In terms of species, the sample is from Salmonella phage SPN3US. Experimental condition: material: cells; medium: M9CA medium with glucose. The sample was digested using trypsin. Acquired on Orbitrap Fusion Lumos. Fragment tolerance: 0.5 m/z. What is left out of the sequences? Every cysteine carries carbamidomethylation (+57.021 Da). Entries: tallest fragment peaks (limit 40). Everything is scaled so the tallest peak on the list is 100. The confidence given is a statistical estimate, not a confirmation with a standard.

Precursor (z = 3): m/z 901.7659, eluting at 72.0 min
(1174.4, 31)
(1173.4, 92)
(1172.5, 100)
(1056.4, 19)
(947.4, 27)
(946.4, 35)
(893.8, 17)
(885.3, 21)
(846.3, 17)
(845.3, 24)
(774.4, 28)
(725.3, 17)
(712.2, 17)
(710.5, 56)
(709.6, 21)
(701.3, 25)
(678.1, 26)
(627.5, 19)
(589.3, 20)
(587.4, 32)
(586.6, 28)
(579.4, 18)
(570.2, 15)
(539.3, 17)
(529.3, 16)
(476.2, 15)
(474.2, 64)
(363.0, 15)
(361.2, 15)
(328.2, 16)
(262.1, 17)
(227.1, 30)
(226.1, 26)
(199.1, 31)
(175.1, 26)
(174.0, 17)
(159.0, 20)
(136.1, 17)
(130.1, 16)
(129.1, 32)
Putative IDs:
- KPQNAWW[Dioxidation]LTNM[Oxidation]IPETAGQDIGER (prob. 0.80)
- KPQNAW[Dioxidation]WLTNM[Oxidation]IPETAGQDIGER (prob. 0.05)
Protein's organism: Salmonella phage
Measured neutral mass: 2702.276 Da
Identified fragments under the best match:
m/z 175.1: y(1)+
m/z 361.2: y(3)+
m/z 474.2: y(4)+
m/z 589.3: y(5)+
m/z 774.4: y(7)+
m/z 845.3: y(8)+
m/z 946.4: y(9)+
m/z 1172.5: y(11)+
m/z 586.6: y(11)++
m/z 226.1: b(2)+
m/z 539.3: b(5)+
m/z 725.3: b(6)+
m/z 363.0: b(6)++
m/z 1056.4: b(8)+
m/z 579.4: b(9)++
m/z 709.6: b(11)++
m/z 701.3: b(11)-NH3++ or b(11)-H2O++
m/z 159.0: imm. W
m/z 1173.4: y(11)+ isotope